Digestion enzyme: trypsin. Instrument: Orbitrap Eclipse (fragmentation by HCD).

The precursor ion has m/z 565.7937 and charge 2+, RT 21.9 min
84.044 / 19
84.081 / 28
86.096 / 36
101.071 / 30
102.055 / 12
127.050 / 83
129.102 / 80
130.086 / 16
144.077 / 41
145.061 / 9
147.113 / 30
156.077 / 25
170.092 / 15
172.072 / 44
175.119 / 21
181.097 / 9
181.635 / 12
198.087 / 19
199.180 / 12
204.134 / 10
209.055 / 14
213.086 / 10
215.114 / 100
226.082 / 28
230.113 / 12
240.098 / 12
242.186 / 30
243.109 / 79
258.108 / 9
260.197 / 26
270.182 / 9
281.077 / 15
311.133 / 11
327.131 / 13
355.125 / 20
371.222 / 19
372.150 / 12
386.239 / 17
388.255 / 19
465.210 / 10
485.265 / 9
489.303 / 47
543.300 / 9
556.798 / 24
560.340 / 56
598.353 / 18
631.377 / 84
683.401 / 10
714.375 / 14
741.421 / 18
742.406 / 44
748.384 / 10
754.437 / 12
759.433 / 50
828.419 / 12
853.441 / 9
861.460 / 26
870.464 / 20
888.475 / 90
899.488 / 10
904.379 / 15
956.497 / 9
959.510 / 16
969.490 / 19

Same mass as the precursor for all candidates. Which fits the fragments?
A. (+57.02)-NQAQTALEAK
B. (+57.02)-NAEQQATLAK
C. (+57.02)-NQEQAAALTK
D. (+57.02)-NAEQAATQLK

Option D. Matched b and y fragment ions: 3 for A, 8 for B, 3 for C and 12 for D.

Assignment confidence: strong
Peaks accounted for:
147.113,y1
260.197,y2
388.255,y3
489.303,y4
560.340,y5
631.377,y6
759.433,y7
888.475,y8
959.510,y9
172.072,b1
243.109,b2
372.150,b3
129.102,y1-H2O
130.086,y1-NH3
242.186,y2-H2O
741.421,y7-H2O
742.406,y7-NH3
870.464,y8-H2O
226.082,b2-NH3
355.125,b3-NH3
144.077,a1
215.114,a2
230.113,int. TQ
240.098,int. EQ-H2O
258.108,int. EQ
84.044,imm(E-H2O)
84.081,imm(K-NH3)
86.096,imm(L/I)
101.071,imm(Q)
102.055,imm(E)